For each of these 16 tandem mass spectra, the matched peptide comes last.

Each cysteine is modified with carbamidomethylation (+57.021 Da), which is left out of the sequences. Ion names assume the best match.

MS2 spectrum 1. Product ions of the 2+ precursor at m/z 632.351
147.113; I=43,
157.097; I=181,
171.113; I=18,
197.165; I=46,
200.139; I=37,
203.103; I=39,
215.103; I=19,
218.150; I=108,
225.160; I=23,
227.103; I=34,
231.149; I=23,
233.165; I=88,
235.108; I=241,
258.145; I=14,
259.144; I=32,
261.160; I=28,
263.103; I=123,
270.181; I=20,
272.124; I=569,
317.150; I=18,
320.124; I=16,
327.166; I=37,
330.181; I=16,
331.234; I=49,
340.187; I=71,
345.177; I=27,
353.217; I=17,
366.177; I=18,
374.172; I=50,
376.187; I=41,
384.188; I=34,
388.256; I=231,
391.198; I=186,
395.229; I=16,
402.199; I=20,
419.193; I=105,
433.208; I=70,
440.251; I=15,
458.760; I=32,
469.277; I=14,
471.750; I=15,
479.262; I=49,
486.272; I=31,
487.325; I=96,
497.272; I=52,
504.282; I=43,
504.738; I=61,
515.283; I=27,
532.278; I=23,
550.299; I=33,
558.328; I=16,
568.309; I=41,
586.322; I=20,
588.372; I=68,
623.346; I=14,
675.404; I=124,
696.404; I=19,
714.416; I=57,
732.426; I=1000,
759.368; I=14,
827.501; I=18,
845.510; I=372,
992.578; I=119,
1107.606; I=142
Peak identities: y1+ at 147.113, b2+ at 157.097, int IG at 171.113, y2-H2O+ at 200.139, int VD at 215.103, y2+ at 218.150, int FI-CO at 233.165, int DF-CO at 235.108, int IGS at 258.145, int FI at 261.160, int DF at 263.103, int VGL at 270.181, b3+ at 272.124, y3+ at 331.234, int GSTV at 345.177, int DFI at 376.187, y4+ at 388.256, a4+ at 391.198, b4+ at 419.193, int DFIG at 433.208, y5+ at 487.325, a5+ at 504.282, b5+ at 532.278, y6+ at 588.372, precursor-H2O++ at 623.346, y7+ at 675.404, y8-H2O+ at 714.416, y8+ at 732.426, b8-H2O+ at 759.368, y9-H2O+ at 827.501, y9+ at 845.510, y10+ at 992.578, y11+ at 1107.606
Best match: GVDFIGSTVGLAK
Conf.: confident, 99%
Monoisotopic mass: 1262.6871 Da; Matched intensity: 82%

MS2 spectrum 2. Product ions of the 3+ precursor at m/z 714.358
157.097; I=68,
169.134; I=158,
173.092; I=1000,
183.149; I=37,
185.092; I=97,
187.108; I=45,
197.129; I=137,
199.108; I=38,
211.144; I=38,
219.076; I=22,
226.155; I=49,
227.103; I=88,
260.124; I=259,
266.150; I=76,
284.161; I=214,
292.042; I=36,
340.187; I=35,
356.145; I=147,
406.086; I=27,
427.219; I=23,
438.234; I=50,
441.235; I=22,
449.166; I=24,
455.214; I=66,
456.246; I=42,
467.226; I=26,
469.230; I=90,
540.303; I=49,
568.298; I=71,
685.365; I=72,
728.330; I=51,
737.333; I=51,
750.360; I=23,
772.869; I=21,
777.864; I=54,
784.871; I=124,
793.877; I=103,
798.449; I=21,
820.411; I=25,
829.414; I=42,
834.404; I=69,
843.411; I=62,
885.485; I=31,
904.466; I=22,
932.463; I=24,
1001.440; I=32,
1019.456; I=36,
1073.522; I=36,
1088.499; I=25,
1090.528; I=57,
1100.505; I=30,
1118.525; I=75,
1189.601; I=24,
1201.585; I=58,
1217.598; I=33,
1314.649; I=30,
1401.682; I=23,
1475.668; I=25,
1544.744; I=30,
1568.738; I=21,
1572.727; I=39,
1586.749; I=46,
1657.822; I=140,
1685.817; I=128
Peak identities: int VG at 157.097, int VP-CO at 169.134, y2+ at 173.092, a2+ at 183.149, int PS at 185.092, int SV at 187.108, int VP at 197.129, int PE-CO at 199.108, b2+ at 211.144, int PE at 227.103, y3+ at 260.124, int SVP-H2O at 266.150, int SVP at 284.161, b3+ at 340.187, int PEE at 356.145, y5-H2O+ at 438.234, a4+ at 441.235, int PEEV at 455.214, y5+ at 456.246, b4+ at 469.230, a5+ at 540.303, b5+ at 568.298, b14++ at 750.360, b15-H2O++ at 784.871, b15++ at 793.877, b16-H2O++ at 834.404, b18-H2O++ at 932.463, b9+ at 1073.522, b10+ at 1201.585, b15-H2O+ at 1568.738, b15+ at 1586.749, a16+ at 1657.822, b16+ at 1685.817
Best match: LPEEVGEYRQPSGGSVPVSPG
Conf.: confident, 99%
Monoisotopic mass: 2140.0437 Da; Matched intensity: 76%

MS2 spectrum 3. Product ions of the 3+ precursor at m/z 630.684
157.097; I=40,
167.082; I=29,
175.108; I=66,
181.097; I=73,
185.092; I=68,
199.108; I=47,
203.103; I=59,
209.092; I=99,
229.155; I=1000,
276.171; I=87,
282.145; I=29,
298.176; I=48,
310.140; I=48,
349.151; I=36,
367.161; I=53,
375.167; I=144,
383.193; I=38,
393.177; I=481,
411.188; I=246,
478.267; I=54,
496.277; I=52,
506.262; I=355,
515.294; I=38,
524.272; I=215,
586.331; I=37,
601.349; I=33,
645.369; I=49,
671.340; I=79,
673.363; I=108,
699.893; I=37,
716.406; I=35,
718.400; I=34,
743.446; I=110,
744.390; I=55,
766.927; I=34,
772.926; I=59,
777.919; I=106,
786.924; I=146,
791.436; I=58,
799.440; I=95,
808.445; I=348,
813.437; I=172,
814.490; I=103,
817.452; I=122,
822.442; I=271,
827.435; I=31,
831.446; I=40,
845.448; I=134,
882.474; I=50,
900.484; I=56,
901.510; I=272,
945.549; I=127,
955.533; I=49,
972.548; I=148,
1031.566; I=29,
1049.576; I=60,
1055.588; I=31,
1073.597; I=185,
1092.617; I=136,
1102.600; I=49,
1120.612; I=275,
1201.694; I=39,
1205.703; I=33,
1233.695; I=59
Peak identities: int TT-CO at 175.108, int TT-H2O at 185.092, a2+ at 199.108, int TT at 203.103, b2-H2O+ at 209.092, y2+ at 229.155, int FK at 276.171, b3-H2O+ at 310.140, b4-H2O+ at 411.188, y10-NH3++ at 478.267, b5-H2O+ at 524.272, y12++ at 601.349, b6-H2O+ at 671.340, b13-H2O++ at 699.893, y7+ at 743.446, b15-H2O++ at 786.924, b7-H2O+ at 799.440, b7+ at 817.452, b16-H2O++ at 822.442, b16++ at 831.446, b8-H2O+ at 900.484, y9+ at 901.510, y10+ at 972.548, y11-H2O+ at 1055.588, y11+ at 1073.597, y12+ at 1201.694
Best match: EPTTLFKTASALRSSAPL
Conf.: probable, 90%
Monoisotopic mass: 1889.0258 Da; Matched intensity: 50%

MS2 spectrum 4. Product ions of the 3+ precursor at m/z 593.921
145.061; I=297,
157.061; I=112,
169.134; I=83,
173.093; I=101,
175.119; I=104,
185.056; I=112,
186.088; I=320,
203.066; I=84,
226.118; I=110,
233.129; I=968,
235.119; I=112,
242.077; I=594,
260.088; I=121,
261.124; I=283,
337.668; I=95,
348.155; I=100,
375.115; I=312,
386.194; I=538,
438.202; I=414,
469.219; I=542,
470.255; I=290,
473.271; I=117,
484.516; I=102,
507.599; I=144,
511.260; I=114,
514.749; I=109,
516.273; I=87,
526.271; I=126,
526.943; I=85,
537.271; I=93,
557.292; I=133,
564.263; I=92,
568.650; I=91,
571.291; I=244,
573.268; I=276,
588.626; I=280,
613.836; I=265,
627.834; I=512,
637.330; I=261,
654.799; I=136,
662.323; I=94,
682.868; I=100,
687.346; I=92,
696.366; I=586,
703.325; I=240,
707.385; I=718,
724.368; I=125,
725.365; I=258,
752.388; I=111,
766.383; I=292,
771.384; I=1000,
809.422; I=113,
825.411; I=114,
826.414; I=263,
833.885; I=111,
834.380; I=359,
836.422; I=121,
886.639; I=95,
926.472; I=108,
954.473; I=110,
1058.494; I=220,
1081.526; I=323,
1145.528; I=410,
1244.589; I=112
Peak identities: b2+ at 145.061, b3-H2O+ at 242.077, b3+ at 260.088, y6++ at 337.668, int PYS at 348.155, b4+ at 375.115, y7++ at 386.194, y4+ at 438.202, y5-CH4SO+ at 473.271, y5+ at 537.271, y11-H2O++ at 564.263, y11++ at 573.268, y12++ at 654.799, y13++ at 703.325, y7-CH4SO+ at 707.385, y7+ at 771.384, y8-CH4SO+ at 836.422, y10+ at 1058.494, y11-CH4SO+ at 1081.526, y11+ at 1145.528, y12-CH4SO+ at 1244.589
Best match: GSDDPYSSAEPHVSGM(ox)K
Conf.: confident, 99%
Monoisotopic mass: 1778.7417 Da; Matched intensity: 42%

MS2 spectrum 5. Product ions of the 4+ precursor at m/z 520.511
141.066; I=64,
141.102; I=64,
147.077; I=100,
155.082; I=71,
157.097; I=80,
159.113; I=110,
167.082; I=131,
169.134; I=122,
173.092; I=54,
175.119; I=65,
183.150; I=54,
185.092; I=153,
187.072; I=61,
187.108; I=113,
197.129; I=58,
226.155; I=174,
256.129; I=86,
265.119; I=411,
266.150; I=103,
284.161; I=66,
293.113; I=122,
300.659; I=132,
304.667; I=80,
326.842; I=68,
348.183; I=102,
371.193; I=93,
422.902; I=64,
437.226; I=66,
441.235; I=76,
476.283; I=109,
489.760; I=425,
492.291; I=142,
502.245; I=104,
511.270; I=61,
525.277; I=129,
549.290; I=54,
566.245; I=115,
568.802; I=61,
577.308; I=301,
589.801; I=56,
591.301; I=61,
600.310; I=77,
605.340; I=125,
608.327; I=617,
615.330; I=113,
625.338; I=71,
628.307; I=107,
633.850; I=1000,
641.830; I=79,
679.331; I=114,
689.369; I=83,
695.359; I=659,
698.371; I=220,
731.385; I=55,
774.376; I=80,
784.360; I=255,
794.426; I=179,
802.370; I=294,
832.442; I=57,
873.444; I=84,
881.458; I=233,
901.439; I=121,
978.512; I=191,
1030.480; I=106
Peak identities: y1+ at 147.077, int PS-CO at 157.097, int VS-CO at 159.113, int PS-H2O at 167.082, int PS at 185.092, b2+ at 187.072, int VS at 187.108, int APS at 256.129, b5++ at 265.119, int PSV-H2O at 266.150, int PSV at 284.161, y5++ at 304.667, y9+++ at 326.842, y6++ at 348.183, int PSVS at 371.193, y8++ at 441.235, y9++ at 489.760, y4+ at 511.270, y10++ at 525.277, y11++ at 589.801, y5-NH3+ at 591.301, a6+ at 600.310, y5+ at 608.327, b6+ at 628.307, y6+ at 695.359, a8+ at 774.376, b8-H2O+ at 784.360, y7+ at 794.426, b8+ at 802.370, a9+ at 873.444, y8+ at 881.458, b9+ at 901.439, y9+ at 978.512, b10+ at 1030.480
Best match: ADGREVSSVEAPSVSPARHQ
Conf.: confident, 99%
Monoisotopic mass: 2078.0141 Da; Matched intensity: 59%

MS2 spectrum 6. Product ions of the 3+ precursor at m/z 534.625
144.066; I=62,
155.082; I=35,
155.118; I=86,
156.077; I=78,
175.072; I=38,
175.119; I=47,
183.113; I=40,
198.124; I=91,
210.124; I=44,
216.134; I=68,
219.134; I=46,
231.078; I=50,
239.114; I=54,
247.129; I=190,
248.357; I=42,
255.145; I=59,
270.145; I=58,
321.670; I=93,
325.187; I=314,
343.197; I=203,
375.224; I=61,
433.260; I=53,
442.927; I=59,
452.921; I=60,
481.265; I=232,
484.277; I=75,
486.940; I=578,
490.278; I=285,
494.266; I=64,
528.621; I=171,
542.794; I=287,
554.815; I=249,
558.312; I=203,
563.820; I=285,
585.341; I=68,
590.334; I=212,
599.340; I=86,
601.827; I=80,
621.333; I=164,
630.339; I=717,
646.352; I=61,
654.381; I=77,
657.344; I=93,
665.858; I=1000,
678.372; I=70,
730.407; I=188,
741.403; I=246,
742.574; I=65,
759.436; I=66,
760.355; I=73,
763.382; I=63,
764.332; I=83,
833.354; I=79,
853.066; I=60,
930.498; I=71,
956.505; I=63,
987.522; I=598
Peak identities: b1+ at 144.066, int SK-H2O at 198.124, int SK at 216.134, y2+ at 247.129, b3-H2O+ at 325.187, b3+ at 343.197, y3+ at 375.224, y14+++ at 486.940, y9++ at 494.266, precursor-H2O+++ at 528.621, y10++ at 558.312, y11++ at 601.827, y12-H2O++ at 621.333, y12++ at 630.339, y5+ at 646.352, y13-NH3++ at 657.344, y13++ at 665.858, b13++ at 678.372, y6+ at 759.436, y8+ at 930.498, y9+ at 987.522
Best match: (ac)-TKAGSKGGNLRDKLD
Conf.: confident, 99%
Monoisotopic mass: 1600.8533 Da; Matched intensity: 57%

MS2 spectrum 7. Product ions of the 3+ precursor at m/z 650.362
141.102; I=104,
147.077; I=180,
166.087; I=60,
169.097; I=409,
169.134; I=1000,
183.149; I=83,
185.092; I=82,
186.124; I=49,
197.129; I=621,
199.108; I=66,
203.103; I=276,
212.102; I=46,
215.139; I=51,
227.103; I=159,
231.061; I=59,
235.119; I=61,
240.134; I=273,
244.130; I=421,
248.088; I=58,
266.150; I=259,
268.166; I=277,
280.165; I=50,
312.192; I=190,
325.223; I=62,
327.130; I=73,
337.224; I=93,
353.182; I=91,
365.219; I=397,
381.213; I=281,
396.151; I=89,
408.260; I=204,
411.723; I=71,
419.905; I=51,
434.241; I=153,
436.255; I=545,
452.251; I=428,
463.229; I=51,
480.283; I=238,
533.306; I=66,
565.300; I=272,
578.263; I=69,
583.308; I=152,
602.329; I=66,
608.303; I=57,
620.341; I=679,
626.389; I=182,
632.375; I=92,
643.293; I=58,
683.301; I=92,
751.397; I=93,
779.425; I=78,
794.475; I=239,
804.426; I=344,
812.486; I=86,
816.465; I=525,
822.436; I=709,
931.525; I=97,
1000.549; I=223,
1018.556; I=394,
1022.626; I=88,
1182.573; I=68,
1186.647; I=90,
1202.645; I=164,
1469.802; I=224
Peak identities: b3-H2O++ at 185.092, y2-H2O+ at 197.129, y2+ at 215.139, int PAA at 240.134, int PAP at 266.150, int VPA at 268.166, y3+ at 312.192, int KPV at 325.223, y4-H2O+ at 365.219, int PVPS at 381.213, b8++ at 411.723, int PVPAA at 436.255, int PSPVA at 452.251, y5+ at 480.283, int PVPAAP at 533.306, b5-H2O+ at 565.300, b5+ at 583.308, b7+ at 751.397, b8-H2O+ at 804.426, y9-H2O+ at 816.465, b8+ at 822.436, y10+ at 931.525, b10-H2O+ at 1000.549, b10+ at 1018.556, b12+ at 1202.645, b15+ at 1469.802
Best match: EEKPVPAAPVPSPVAPAPVP
Conf.: probable, 90%
Monoisotopic mass: 1948.0670 Da; Matched intensity: 55%

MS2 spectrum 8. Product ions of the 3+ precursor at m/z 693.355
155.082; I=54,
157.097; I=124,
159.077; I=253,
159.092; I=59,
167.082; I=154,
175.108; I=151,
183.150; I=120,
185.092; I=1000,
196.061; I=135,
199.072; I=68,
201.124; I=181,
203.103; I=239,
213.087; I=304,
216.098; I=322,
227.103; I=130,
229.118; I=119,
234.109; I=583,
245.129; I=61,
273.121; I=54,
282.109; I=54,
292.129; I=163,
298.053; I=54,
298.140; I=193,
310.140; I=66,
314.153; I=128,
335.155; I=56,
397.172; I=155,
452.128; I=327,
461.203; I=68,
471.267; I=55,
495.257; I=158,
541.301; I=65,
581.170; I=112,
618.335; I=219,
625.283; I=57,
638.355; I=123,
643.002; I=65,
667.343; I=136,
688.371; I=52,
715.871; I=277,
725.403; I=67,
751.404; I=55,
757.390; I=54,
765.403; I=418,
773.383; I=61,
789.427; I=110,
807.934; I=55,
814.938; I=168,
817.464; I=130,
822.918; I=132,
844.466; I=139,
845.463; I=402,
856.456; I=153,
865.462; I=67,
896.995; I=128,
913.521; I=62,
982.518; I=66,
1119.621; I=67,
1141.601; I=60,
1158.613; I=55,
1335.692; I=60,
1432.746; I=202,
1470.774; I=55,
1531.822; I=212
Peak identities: a2+ at 185.092, b2+ at 213.087, y2-H2O+ at 216.098, y2+ at 234.109, b3-H2O+ at 292.129, b3+ at 310.140, y3+ at 335.155, b4+ at 397.172, int PFTD at 461.203, int PSDLK at 541.301, b6+ at 625.283, int PPSDLK at 638.355, int PSDLKF at 688.371, b13++ at 715.871, b14++ at 773.383, b15++ at 822.918
Best match: DPPSDLKFKGPFTDVVTTN
Conf.: confident, 99%
Monoisotopic mass: 2077.0368 Da; Matched intensity: 36%

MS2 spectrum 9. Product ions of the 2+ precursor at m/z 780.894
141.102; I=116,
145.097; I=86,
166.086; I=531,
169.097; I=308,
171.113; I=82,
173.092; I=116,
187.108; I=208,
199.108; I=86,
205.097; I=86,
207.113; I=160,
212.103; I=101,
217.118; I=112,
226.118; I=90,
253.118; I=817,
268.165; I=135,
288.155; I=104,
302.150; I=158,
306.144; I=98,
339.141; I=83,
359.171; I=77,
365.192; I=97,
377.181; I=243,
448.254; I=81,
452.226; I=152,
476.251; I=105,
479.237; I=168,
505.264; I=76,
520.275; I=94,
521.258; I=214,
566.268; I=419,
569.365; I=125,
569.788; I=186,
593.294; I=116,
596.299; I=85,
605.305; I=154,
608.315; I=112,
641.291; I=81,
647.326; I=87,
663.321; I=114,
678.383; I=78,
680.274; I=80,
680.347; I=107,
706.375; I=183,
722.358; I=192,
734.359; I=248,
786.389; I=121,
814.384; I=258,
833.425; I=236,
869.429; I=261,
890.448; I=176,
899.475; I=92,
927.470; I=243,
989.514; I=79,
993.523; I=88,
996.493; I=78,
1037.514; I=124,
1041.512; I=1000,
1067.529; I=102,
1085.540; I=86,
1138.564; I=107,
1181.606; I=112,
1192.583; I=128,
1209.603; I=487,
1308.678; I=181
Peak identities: int PA-CO at 141.102, a2+ at 145.097, y1+ at 166.086, int PA at 169.097, int AV at 171.113, b2+ at 173.092, int VS at 187.108, int FG at 205.097, int NP at 212.103, y2+ at 253.118, int PAV at 268.165, b3-H2O+ at 302.150, int TFG at 306.144, int SGGH at 339.141, b4-H2O+ at 359.171, int HIN at 365.192, b4+ at 377.181, a5+ at 448.254, b5+ at 476.251, y5+ at 520.275, b11++ at 521.258, b12++ at 569.788, b13-H2O++ at 596.299, b13++ at 605.305, a9+ at 786.389, b9+ at 814.384, a10+ at 899.475, b10+ at 927.470, b11+ at 1041.512, y11-H2O+ at 1067.529, y11+ at 1085.540, b12+ at 1138.564, a13+ at 1181.606, b13-NH3+ at 1192.583, b13+ at 1209.603, b14+ at 1308.678
Best match: ATFGVSGGHINPAVSF
Conf.: confident, 99%
Monoisotopic mass: 1559.7732 Da; Matched intensity: 65%

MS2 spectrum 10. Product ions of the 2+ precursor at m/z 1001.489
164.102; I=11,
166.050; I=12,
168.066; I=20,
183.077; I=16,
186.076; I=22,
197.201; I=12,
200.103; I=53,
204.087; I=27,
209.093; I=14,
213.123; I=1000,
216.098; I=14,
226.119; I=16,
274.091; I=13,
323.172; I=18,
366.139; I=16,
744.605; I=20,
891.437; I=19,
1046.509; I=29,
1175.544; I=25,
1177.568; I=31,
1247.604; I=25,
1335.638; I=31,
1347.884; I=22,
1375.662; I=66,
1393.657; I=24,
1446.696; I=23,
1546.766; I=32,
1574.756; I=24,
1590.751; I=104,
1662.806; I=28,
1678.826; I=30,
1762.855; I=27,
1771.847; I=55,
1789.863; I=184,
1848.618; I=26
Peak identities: b2-NH3+ at 183.077, b2+ at 200.103, y2+ at 213.123, int SQ at 216.098, int QP at 226.119, y3-H2O+ at 323.172, b9-H2O+ at 891.437, b10+ at 1046.509, b11+ at 1175.544, y13-H2O+ at 1335.638, b13+ at 1375.662, b14+ at 1446.696, a16+ at 1546.766, b16+ at 1574.756, b18-H2O+ at 1771.847, b18+ at 1789.863
Best match: AQPTGPPPYHESLAGASQPP
Conf.: probable, 90%
Monoisotopic mass: 2000.9592 Da; Matched intensity: 77%

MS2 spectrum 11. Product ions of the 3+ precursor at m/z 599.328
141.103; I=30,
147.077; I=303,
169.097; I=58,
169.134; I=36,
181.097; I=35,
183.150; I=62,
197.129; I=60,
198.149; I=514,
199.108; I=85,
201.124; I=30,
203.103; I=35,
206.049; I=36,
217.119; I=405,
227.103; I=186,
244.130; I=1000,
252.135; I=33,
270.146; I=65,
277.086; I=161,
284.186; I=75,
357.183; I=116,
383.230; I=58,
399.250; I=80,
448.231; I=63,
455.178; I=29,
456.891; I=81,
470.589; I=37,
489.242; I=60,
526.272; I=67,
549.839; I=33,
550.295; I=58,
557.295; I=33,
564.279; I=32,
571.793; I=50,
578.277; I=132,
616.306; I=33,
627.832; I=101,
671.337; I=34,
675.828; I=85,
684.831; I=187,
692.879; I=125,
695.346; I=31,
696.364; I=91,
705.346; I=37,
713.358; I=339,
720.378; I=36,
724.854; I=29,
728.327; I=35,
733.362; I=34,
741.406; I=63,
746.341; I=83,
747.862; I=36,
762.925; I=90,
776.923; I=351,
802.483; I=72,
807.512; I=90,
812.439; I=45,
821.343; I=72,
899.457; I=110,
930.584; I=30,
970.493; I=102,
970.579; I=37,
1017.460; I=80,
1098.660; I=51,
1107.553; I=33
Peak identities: y1+ at 147.077, y2-NH3+ at 227.103, y2+ at 244.130, int PTA-H2O at 252.135, int PTA at 270.146, int PTAL at 383.230, b4+ at 455.178, b9++ at 550.295, b12++ at 692.879, b6-H2O+ at 728.327, b13++ at 741.406, b6+ at 746.341, b14++ at 776.923
Best match: (pyro)-QDDLKYKKPTALPAPQ
Conf.: probable, 90%
Monoisotopic mass: 1794.9516 Da; Matched intensity: 36%

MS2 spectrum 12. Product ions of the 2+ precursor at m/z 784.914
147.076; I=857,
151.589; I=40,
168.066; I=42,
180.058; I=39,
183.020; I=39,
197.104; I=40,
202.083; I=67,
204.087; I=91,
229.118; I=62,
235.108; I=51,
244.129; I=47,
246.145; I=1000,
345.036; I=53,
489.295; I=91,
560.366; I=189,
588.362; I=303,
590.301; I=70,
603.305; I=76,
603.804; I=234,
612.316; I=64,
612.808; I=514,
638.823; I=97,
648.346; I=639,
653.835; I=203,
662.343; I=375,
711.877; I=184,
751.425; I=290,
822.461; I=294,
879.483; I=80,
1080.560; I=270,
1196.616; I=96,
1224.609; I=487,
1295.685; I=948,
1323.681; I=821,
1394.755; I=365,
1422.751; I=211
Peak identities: y1+ at 147.076, b2-NH3+ at 197.104, int SN at 202.083, y2-NH3+ at 229.118, int YA at 235.108, int SGV at 244.129, y2+ at 246.145, b4+ at 489.295, a5+ at 560.366, b5+ at 588.362, y6+ at 603.305, b12-H2O++ at 603.804, b12++ at 612.808, b13-NH3++ at 653.835, b13++ at 662.343, b14++ at 711.877, b6+ at 751.425, b7+ at 822.461, b8+ at 879.483, b10+ at 1080.560, a12+ at 1196.616, b12+ at 1224.609, a13+ at 1295.685, b13+ at 1323.681, a14+ at 1394.755, b14+ at 1422.751
Best match: GRKFVYAGSNSGVVQ
Conf.: confident, 99%
Monoisotopic mass: 1567.8107 Da; Matched intensity: 87%

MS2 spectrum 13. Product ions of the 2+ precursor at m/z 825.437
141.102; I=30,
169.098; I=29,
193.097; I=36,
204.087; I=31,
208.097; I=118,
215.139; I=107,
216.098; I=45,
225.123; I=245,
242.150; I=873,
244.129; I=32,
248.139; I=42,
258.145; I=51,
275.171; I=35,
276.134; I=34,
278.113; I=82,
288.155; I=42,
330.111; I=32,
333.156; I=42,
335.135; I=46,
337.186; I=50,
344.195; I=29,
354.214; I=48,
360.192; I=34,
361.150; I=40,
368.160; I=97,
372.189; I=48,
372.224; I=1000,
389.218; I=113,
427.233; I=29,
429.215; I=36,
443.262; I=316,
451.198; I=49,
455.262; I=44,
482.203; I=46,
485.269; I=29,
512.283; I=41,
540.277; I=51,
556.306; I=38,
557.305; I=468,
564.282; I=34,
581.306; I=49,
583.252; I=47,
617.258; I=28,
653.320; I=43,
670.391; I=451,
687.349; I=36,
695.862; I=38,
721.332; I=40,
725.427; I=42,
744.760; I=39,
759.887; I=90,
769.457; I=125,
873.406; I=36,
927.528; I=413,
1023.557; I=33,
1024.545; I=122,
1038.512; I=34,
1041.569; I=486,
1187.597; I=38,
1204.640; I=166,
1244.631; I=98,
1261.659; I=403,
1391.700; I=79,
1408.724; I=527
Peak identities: int AP-CO at 141.102, int AP at 169.098, int NT at 216.098, b2-NH3+ at 225.123, b2+ at 242.150, int QF-CO at 248.139, y2-NH3+ at 258.145, y2+ at 275.171, int QF at 276.134, int YN at 278.113, int QFG at 333.156, int GYN at 335.135, y3-H2O+ at 354.214, int FGY at 368.160, b3-NH3+ at 372.189, y3+ at 372.224, b3+ at 389.218, b4-NH3+ at 429.215, y4+ at 443.262, y9-H2O++ at 455.262, int FGYN at 482.203, y10-H2O++ at 512.283, y5-NH3+ at 540.277, y5+ at 557.305, y6+ at 670.391, y13-H2O++ at 695.862, y14-H2O++ at 759.887, y7+ at 769.457, y9+ at 927.528, y10-H2O+ at 1023.557, y10-NH3+ at 1024.545, y10+ at 1041.569, y11-NH3+ at 1187.597, y11+ at 1204.640, y12-NH3+ at 1244.631, y12+ at 1261.659, y13-NH3+ at 1391.700, y13+ at 1408.724
Best match: LQFGYNTGVINAPQK
Conf.: confident, 99%
Monoisotopic mass: 1648.8573 Da; Matched intensity: 86%

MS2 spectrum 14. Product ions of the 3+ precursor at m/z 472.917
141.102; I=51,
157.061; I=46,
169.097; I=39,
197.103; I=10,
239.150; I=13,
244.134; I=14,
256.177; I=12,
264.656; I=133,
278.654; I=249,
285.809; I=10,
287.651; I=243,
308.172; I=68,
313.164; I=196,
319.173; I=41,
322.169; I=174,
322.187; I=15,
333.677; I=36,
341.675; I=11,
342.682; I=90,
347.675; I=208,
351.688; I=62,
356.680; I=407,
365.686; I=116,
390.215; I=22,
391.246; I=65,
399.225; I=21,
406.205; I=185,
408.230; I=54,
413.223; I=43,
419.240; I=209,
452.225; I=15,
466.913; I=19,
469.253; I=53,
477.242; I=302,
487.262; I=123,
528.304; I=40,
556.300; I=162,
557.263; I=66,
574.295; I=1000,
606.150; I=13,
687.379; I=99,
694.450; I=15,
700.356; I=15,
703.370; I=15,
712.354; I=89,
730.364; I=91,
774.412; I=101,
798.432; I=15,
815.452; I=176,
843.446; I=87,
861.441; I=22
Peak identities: int PA-CO at 141.102, int PA at 169.097, b2-NH3+ at 239.150, b2+ at 256.177, b4++ at 278.654, y6++ at 287.651, b5-H2O++ at 313.164, y3+ at 319.173, b5++ at 322.169, b6-H2O++ at 356.680, b6++ at 365.686, a3+ at 391.246, y4+ at 406.205, b7-H2O++ at 413.223, b3+ at 419.240, precursor-H2O+++ at 466.913, int PASGR at 469.253, y5+ at 477.242, a4+ at 528.304, b4+ at 556.300, y6-NH3+ at 557.263, y6+ at 574.295, y7+ at 687.379, b6-H2O+ at 712.354, b6+ at 730.364, y8+ at 774.412, a7+ at 815.452, b7+ at 843.446, y9+ at 861.441
Best match: RVYHSSLPASGRS
Conf.: confident, 99%
Monoisotopic mass: 1415.7270 Da; Matched intensity: 81%

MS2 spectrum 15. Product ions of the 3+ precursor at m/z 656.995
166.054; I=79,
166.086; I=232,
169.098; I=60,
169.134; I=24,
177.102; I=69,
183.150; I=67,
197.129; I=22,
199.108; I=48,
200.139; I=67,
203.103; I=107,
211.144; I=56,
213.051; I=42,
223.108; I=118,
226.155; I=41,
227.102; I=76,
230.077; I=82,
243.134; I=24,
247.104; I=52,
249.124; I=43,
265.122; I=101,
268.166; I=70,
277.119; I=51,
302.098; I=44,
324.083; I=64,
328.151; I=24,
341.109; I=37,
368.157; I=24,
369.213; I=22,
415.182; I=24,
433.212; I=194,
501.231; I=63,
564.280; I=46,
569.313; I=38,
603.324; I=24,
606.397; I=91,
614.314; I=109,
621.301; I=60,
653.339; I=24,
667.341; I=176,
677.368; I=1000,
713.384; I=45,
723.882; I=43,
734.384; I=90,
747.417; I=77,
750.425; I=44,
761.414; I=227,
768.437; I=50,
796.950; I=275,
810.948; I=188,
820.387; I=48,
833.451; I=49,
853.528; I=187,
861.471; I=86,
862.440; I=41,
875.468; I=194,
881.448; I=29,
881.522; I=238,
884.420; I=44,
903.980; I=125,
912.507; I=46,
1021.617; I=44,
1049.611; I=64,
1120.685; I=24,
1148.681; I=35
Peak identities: b2+ at 200.139, y2-NH3+ at 230.077, y2+ at 247.104, b5+ at 501.231, b6+ at 614.314, b13++ at 667.341, b7+ at 713.384, b14++ at 723.882
Best match: AKADDIVGPVTHEIFENN
Conf.: probable, 90%
Monoisotopic mass: 1967.9589 Da; Matched intensity: 11%

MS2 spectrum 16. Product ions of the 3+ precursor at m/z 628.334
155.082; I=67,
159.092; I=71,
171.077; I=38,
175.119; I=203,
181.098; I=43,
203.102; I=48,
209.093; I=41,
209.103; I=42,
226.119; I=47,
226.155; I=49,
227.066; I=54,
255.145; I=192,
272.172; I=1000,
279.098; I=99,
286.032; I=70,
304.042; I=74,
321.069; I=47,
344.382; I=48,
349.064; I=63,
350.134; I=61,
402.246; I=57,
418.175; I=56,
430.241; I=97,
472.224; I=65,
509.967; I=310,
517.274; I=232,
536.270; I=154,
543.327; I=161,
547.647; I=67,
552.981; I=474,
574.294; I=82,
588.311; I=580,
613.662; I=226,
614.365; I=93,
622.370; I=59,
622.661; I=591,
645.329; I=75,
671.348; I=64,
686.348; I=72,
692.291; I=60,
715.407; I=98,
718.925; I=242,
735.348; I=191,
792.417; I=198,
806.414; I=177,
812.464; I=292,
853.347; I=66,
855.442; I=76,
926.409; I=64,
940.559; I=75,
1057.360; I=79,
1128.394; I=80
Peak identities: y1+ at 175.119, int KP at 226.155, b2+ at 227.066, y2-NH3+ at 255.145, y2+ at 272.172, y4+ at 430.241, b7++ at 472.224, y13+++ at 509.967, b8++ at 536.270, y5+ at 543.327, y14+++ at 552.981, y6+ at 614.365, y11++ at 622.370, precursor-NH3+++ at 622.661, y7+ at 715.407, b14++ at 806.414, y8+ at 812.464, b7-NH3+ at 926.409, y9+ at 940.559
Best match: (pyro)-QDEQRFRKPTALSAPR
Conf.: confident, 99%
Monoisotopic mass: 1881.9809 Da; Matched intensity: 56%

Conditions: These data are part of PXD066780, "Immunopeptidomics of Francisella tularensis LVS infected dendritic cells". MHC-II (I-Ab) complexes were immunoprecipitated with Y-3P antibody, acid-eluted and cleaned by SCX and C18 solid-phase extraction. Bacterial pellets were lysed in SDC and digested with Lys-C/trypsin. Nano-LC C18 reversed phase with positive-mode HCD DDA on a Q Exactive. Peptides analyzed as is, no protease digest. Analysis was carried out on Q Exactive.